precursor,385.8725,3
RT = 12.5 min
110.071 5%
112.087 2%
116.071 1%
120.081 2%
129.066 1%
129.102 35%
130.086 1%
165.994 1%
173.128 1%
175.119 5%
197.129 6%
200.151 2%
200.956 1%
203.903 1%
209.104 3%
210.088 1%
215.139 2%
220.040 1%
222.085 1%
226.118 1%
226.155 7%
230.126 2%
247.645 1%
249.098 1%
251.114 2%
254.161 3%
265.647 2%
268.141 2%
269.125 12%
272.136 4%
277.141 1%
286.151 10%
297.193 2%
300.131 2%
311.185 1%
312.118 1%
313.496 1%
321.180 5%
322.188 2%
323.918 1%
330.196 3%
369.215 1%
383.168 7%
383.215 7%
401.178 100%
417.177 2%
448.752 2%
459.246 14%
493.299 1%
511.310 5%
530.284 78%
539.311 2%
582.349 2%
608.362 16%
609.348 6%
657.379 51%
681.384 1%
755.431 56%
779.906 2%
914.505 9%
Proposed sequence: ERDPKAHRF
Confidence in the match: near certain, 99%
Also possible: none
Calculated monoisotopic mass: 1154.5945 Da | Cleavages seen: 5 of 8 | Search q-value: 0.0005
Ions assigned: 401.178 -> b3, 530.284 -> y4, 755.431 -> y6, 459.246 -> y3, 269.125 -> b2-17, 286.151 -> b2, 226.155 -> internal PK, 383.168 -> b3-18, 110.071 -> Imm-H, 321.180 -> y5-17^2, 272.136 -> internal RD, 209.104 -> internal AH, 230.126 -> y3^2, 297.193 -> internal PKA, 120.081 -> Imm-F, 268.141 -> b2-18, 322.188 -> y2, 265.647 -> y4^2, 112.087 -> Imm-R-17, 493.299 -> internal KAHR

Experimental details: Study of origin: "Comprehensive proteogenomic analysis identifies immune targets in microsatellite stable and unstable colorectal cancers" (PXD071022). organism=Homo sapiens. The sample: material: primary tumor tissue (colon); clinical group: colorectal adenocarcinoma; extract: HLA class I peptides (W6/32 immunoprecipitation). The peptides were measured without protease digestion. Mass spectrometer: Orbitrap Ascend.